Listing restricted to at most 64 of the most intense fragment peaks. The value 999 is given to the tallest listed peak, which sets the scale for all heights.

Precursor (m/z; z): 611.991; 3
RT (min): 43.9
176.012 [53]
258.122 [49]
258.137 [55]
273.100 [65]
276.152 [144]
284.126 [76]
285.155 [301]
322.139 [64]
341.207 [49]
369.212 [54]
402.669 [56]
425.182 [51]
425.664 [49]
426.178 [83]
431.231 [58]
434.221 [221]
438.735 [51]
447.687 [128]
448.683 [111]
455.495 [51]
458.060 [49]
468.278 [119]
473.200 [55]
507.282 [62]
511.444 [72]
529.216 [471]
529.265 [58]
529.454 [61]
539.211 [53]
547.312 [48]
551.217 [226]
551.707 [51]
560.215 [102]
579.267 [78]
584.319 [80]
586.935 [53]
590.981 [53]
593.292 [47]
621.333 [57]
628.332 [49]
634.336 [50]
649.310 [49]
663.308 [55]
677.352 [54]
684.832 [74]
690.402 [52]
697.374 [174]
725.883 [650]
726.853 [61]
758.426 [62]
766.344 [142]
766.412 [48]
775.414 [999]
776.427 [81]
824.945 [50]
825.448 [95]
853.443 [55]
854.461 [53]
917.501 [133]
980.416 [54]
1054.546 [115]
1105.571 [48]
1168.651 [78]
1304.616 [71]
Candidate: no peptide assigned

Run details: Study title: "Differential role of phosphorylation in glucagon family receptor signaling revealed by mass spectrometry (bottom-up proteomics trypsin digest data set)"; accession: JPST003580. Species of origin: Homo sapiens. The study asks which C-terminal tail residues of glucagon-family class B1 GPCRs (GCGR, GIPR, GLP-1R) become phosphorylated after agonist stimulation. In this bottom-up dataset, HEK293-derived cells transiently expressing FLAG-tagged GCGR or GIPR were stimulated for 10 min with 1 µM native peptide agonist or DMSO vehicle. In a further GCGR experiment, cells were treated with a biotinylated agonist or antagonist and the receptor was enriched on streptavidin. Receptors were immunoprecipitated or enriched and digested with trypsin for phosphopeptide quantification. Sample details: strain: FreeStyle 293-F; material: cells; treatment: biotinylated GCGR antagonist; dose: 1 µM; time: 10 min. The proteins underwent trypsin digestion.